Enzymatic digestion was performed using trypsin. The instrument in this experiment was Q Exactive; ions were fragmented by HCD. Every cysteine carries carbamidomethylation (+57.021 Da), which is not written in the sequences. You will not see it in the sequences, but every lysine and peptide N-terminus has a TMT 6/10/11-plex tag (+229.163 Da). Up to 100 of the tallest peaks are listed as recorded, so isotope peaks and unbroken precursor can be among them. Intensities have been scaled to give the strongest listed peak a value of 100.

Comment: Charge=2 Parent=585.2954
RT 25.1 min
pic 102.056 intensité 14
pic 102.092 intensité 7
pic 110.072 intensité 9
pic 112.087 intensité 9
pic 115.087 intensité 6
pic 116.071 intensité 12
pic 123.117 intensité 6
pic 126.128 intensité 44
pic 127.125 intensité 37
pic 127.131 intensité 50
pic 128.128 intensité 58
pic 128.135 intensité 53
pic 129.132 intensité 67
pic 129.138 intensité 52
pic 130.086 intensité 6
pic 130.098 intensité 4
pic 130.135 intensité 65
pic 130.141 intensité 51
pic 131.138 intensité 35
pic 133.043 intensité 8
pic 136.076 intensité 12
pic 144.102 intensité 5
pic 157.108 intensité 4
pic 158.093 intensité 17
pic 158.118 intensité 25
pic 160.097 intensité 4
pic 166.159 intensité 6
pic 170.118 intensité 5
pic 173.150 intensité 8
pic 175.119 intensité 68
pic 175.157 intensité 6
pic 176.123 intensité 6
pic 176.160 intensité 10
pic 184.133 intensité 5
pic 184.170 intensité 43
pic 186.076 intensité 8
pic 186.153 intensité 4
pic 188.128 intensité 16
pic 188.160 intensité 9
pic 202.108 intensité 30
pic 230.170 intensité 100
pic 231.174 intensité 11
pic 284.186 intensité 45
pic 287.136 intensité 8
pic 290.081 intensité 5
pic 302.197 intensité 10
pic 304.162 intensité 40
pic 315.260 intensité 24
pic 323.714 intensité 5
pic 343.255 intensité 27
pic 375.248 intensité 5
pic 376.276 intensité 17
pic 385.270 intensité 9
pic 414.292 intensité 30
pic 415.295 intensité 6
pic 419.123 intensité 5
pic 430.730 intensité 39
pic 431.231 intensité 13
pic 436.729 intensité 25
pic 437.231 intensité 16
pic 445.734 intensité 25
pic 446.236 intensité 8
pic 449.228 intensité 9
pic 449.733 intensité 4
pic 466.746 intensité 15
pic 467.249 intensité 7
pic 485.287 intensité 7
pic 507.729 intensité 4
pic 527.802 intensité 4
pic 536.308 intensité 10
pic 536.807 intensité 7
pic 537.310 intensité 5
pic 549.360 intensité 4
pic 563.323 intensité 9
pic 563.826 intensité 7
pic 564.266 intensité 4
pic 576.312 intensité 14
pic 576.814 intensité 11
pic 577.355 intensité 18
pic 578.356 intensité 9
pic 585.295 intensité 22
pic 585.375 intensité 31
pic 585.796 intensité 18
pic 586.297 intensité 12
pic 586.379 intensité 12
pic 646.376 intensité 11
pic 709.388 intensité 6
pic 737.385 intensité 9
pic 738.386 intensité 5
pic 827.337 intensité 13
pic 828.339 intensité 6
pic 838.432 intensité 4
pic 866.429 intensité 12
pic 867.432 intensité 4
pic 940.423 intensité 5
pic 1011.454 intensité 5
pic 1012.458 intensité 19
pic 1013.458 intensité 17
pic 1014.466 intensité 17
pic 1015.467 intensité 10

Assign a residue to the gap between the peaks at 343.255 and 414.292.
They sit 71.037 apart, and that matches alanine (A) (residue mass 71.037).

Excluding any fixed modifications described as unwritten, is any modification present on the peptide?
No, none.

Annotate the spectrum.
whole tag 230.170, y1 175.119, reporter ion 129.132, reporter ion 130.135, reporter ion 128.128, reporter ion 128.135, reporter ion 129.138, reporter ion 130.141, reporter ion 127.131, reporter ion 126.128, y2 304.162, reporter ion 127.125, reporter ion 131.138, b2 414.292, b1 343.255, a1 315.260, precursor²⁺ 585.295, b3 577.355, precursor²⁺ M+1 585.796, y1-NH3 158.093, imm E 102.056, y6 827.337, precursor²⁺ M+2 586.297, imm Y 136.076, b5 866.429, whole tag M+1 231.174, imm R-NH3 112.087, b4 737.385, b3 M+1 578.356, y2-NH3 287.136, imm C(cam) 133.043, a4 709.388, b2 M+1 415.295, y6 M+1 828.339, y1 M+1 176.123, b4 M+1 738.386, internal CEE 419.123, y1-H2O 157.108, a3 549.360, a5 838.432, b5 M+1 867.432

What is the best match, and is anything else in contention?
IAYCEER
Posterior probability: 0.99

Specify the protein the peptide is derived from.
Selenoprotein P (Selenop, P70274), residues 165 to 171.

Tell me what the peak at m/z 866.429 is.
m/z 866.429 corresponds to b5, i.e. the first 5 residues (IAYCE), charge 1+.